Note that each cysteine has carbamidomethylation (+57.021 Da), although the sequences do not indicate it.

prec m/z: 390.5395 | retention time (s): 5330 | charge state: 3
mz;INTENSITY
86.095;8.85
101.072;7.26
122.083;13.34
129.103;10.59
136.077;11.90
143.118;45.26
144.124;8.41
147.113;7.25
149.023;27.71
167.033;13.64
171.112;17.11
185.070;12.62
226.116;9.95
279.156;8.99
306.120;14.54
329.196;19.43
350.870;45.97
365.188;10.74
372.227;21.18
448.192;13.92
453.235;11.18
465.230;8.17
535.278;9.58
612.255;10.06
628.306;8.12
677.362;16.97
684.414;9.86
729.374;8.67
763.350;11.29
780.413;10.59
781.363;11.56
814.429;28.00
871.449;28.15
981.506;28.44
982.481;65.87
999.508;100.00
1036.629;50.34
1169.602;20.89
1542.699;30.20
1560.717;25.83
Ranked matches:
- GIQGHAAYPQK: secure
Mods: none
Mass error: -1.9 ppm
Backbone bonds with an ion: 7 of 10
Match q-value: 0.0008
Protein match: Succinyl-diaminopimelate desuccinylase (BIZ48_00465, A0A1Q9JB69)
Protein positions: 202-212
Fragment ions: 86.095 -> Imm-L/I, 101.072 -> Imm-Q, 129.103 -> y1-H2O, 136.077 -> Imm-Y, 143.118 -> a2, 147.113 -> y1, 171.112 -> b2, 372.227 -> y3, 535.278 -> y4, 677.362 -> y6, 781.363 -> b8-NH3, 814.429 -> y7, 871.449 -> y8, 982.481 -> y9-NH3, 999.508 -> y9

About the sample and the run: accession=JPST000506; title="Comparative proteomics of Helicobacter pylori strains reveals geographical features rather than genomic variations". Experimental condition: organism: Helicobacter pylori. Digestion was done with trypsin.